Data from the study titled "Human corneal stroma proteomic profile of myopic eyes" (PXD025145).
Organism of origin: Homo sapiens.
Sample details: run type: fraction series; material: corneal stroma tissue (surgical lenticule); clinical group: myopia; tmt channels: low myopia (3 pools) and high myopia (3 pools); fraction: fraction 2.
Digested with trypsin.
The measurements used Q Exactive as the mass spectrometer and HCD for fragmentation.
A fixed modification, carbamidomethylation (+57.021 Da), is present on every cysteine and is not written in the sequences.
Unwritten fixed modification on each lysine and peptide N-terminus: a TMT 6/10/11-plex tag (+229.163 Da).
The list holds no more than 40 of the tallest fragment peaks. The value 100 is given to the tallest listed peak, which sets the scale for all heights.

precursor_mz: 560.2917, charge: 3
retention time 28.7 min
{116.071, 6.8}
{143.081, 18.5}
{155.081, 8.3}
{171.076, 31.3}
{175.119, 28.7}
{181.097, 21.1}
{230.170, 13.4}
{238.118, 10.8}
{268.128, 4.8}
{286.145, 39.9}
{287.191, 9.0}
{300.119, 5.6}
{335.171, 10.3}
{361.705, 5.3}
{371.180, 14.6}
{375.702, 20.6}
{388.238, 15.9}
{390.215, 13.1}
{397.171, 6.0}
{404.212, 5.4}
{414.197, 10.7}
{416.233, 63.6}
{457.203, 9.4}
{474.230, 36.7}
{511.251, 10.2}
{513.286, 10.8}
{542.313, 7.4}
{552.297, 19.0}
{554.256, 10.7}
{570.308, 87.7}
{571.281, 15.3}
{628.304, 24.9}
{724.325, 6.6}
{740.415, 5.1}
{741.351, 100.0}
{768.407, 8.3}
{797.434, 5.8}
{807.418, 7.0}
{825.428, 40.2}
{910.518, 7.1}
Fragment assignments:
  175.119 y1 +R
  181.097 y3++ +GE
  474.230 y4 +P[Oxidation]
  571.281 y5 +P
  286.145 y5++
  628.304 y6 +G
  741.351 y7 +P[Oxidation]
  371.180 y7++
  287.191 b1 +G
  416.233 b2 +E
  513.286 b3 +P
  570.308 b4 +G
  768.407 b6 +PT
  825.428 b7 +G
  457.203 y4-NH3
  554.256 y5-NH3
  724.325 y7-NH3
  552.297 b4-H2O
  807.418 b7-H2O
  388.238 a2
  542.313 a4
  740.415 a6
  797.434 a7
  143.081 internal P[Oxidation]G-CO
  155.081 internal PG
  171.076 internal P[Oxidation]G
  268.128 internal P[Oxidation]GP
  300.119 internal P[Oxidation]GE
  397.171 internal PP[Oxidation]GE
  230.170 tag ion
Rank 1: GEPGPTGLP[Oxidation]GPP[Oxidation]GER, 90%
Mods: oxidation on P9 and oxidation on P12 | Elemental formula: C69[13C]4H116N19[15N]O25 | Calculated monoisotopic mass: 1677.8525 Da | Mass error: +0.5 ppm | Share of listed intensity explained: 87% | Source protein: Collagen alpha-1(I) chain (COL1A1, P02452) | Location: 473-487 | Organism: Homo sapiens | Stretches of unproven order: P5-T6, G13-E14